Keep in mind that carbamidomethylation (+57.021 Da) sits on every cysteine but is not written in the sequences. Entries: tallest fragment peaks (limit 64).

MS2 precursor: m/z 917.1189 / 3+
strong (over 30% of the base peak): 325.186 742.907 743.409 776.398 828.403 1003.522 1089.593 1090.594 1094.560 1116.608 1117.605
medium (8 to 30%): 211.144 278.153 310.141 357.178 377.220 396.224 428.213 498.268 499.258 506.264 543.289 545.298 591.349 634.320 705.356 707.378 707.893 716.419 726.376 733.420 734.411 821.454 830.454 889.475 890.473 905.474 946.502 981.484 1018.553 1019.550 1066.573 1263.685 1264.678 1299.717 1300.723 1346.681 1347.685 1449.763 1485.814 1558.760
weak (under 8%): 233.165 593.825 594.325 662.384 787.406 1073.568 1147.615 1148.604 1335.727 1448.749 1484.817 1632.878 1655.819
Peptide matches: {"AGLDITHICLPPDSGEDEIVDEILK": "90%"}
PTMs: only the fixed ones; Molecular formula: C119H193N29O43S; Matched intensity: 17%; Source protein: Monofunctional C1-tetrahydrofolate synthase, mitochondrial (Mthfd1l, G3GU10); Location: 119-143; Neutral mass: 2748.335 Da; Order taken from the database: A1-D4, I5-I8, P12-D13, S14-E16, D17-I19, V20-K25
Labelled peaks: 357.178 b4, 716.419 y6, 821.454 b8, 828.403 y15++, 981.484 b9, 1066.573 a10, 1073.568 y9, 1094.560 b10, 1346.681 y12, 1347.685 y12 iso1, 1558.760 y14, 1655.819 y15
Apparently also in the isolation window: KLSYVAAGDLAPINAFIGGLAAQEVMK (3+, m/z 916.50): 278.153 y2, 377.220 y3, 506.264 y4, 591.349 b5, 634.320 y5, 662.384 b6, 776.398 y7, 905.474 b9, 946.502 y9, 1003.522 y10, 1018.553 b10, 1089.593 b11, 1116.608 y11, 1263.685 y12, 1484.817 b15

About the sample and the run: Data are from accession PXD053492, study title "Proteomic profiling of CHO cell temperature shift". Sample organism: Cricetulus griseus. Sample conditions: strain: CHO-K1 (monoclonal antibody producing); material: cells; medium: SFM-II; treatment: 37 °C (no shift). Cleaved with trypsin. Which instrument and fragmentation? Orbitrap Eclipse and HCD.